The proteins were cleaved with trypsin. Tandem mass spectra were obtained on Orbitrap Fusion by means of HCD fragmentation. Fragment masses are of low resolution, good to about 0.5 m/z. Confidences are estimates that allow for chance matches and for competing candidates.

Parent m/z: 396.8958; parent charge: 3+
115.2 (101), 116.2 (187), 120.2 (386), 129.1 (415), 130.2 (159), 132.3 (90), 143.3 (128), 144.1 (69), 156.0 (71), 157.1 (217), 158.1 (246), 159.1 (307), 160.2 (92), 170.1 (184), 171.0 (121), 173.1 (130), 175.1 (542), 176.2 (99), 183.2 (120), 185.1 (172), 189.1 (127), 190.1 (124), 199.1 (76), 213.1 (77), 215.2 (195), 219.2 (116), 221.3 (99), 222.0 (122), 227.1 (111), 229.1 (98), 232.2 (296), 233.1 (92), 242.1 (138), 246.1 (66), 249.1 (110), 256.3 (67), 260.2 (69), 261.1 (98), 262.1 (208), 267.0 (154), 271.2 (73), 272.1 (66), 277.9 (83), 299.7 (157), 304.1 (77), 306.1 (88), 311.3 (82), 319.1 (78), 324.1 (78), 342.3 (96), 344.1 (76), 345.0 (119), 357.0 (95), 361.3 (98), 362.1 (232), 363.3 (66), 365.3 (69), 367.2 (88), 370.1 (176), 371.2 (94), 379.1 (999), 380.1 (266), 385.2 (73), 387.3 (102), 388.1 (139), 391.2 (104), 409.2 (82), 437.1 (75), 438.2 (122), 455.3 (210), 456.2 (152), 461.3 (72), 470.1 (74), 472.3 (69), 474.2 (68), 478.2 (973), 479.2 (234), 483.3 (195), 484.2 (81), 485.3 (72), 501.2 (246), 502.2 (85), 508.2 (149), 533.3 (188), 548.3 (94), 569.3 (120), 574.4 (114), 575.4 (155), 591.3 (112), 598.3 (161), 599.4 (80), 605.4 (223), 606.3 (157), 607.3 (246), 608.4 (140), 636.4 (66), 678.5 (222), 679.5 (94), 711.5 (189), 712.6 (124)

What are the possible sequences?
{"LKSGDPLVFGR": 0.99}

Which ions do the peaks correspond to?
| m/z | ion |
|---|---|
| 175.1 | y1 |
| 232.2 | y2 |
| 379.1 | y3 |
| 478.2 | y4 |
| 591.3 | y5 |
| 474.2 | y9^2 |
| 242.1 | b2 |
| 501.2 | b5 |
| 598.3 | b6 |
| 299.7 | b6^2 |
| 711.5 | b7 |
| 157.1 | y1-18 |
| 158.1 | y1-17 |
| 362.1 | y3-17 |
| 461.3 | y4-17 |
| 120.2 | imm F |
| 363.3 | y3-17 13C |
| 380.1 | y3 13C |
| 502.2 | b5 13C |
| 599.4 | b6 13C |

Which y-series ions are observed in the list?
y1, y2, y3, y4, y5 and y9.

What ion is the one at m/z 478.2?
m/z 478.2: y4, the last 4 residues (VFGR), charge 1+.